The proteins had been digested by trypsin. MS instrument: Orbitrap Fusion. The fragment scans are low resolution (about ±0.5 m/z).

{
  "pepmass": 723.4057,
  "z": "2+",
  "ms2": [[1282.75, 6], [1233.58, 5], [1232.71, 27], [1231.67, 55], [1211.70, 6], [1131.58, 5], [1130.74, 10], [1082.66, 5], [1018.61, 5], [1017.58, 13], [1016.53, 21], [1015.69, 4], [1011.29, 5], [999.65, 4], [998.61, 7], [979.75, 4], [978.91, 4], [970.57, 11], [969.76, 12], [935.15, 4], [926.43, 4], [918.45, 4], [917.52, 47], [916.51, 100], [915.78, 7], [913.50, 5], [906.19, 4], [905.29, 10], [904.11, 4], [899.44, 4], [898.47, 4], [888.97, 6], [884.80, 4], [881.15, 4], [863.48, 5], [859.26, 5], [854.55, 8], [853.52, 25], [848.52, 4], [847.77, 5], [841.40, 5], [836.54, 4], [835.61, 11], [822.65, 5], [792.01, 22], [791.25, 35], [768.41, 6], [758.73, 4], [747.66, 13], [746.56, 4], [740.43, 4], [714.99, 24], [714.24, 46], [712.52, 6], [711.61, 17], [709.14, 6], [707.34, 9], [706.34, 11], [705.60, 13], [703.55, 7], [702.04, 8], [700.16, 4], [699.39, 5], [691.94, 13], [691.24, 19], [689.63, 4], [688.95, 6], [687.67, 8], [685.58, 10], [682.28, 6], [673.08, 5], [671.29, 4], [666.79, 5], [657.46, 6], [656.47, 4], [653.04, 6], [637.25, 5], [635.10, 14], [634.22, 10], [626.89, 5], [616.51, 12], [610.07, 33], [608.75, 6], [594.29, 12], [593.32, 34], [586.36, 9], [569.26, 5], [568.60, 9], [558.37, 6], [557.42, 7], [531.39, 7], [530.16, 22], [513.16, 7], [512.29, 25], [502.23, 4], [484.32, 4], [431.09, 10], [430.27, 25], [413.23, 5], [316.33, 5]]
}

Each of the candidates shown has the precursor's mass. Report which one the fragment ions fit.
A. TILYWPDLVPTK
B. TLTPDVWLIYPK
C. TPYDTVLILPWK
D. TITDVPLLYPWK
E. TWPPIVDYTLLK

D fits best. The b and y ion matches total 5 for A, 9 for B, 5 for C, 16 for D and 3 for E.

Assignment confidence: 0.99
Interpreted peaks: 916.51 is y7 | 1231.67 is y10 | 917.52 is y7 13C | 714.24 is precursor-H2O^2+ | 593.32 is y4 | 1232.71 is y10 13C | 430.27 is y3 | 853.52 is b8 | 512.29 is b5-H2O | 530.16 is b5 | 1016.53 is b9 | 1017.58 is b9 13C | 594.29 is y4 13C | 616.51 is y10^2+ | 706.34 is y5 | 1130.74 is y9 | 854.55 is b8 13C | 513.16 is b5-H2O 13C | 1131.58 is y9 13C | 898.47 is y7-H2O | 1015.69 is y8 | 502.23 is a5 | 740.43 is b7